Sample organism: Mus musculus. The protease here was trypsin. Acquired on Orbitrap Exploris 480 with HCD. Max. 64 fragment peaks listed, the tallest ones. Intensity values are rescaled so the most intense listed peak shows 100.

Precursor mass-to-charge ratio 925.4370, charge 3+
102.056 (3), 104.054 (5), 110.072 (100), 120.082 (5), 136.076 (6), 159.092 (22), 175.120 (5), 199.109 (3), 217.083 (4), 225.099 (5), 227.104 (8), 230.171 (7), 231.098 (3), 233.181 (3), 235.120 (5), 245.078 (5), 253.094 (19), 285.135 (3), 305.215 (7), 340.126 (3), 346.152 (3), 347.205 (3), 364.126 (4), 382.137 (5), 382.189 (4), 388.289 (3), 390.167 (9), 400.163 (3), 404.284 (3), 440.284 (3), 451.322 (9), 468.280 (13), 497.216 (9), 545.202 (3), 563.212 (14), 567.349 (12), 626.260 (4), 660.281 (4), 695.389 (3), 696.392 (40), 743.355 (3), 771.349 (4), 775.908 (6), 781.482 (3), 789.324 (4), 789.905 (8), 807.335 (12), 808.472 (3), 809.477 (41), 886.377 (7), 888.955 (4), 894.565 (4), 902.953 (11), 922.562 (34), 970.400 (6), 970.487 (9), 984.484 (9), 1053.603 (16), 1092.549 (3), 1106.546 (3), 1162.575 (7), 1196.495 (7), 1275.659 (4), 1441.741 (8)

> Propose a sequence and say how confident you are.
[TMTpro]-YVELLMWSDHPEYPFHDEY - 0.99

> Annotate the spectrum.
ion	m/z
Imm-H	110.072
b4	809.477
b3	696.392
b5	922.562
Imm-W	159.092
int. DH	253.094
b6	1053.603
y4	563.212
b1	468.280
b2	567.349
y6	807.335
b12++	902.953
int. PFHD	497.216
b13++	984.484
int. PEY	390.167
b9	1441.741
b10++	789.905
int. PE	227.104
y9	1196.495
cleaved tag	305.215
Imm-Y	136.076
y7	970.400
int. DH-CO	225.099
Imm-F	120.082
Imm-M	104.054
int. HP	235.120
int. HDE	382.137
int. DE	245.078
int. PFH	382.189
int. PFHDE	626.260
int. HDE-H2O	364.126
int. DE-CO	217.083
a5	894.565
int. PEYPFH	771.349
y6-H2O	789.324
b15++	1106.546
int. FH	285.135
a1	440.284
int. SDH	340.126
y4-H2O	545.202
Imm-E	102.056
int. FHD	400.163
a4	781.482
int. PE-CO	199.109

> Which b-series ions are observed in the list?
b1, b2, b3, b4, b5, b6, b9, b10, b12, b13 and b15.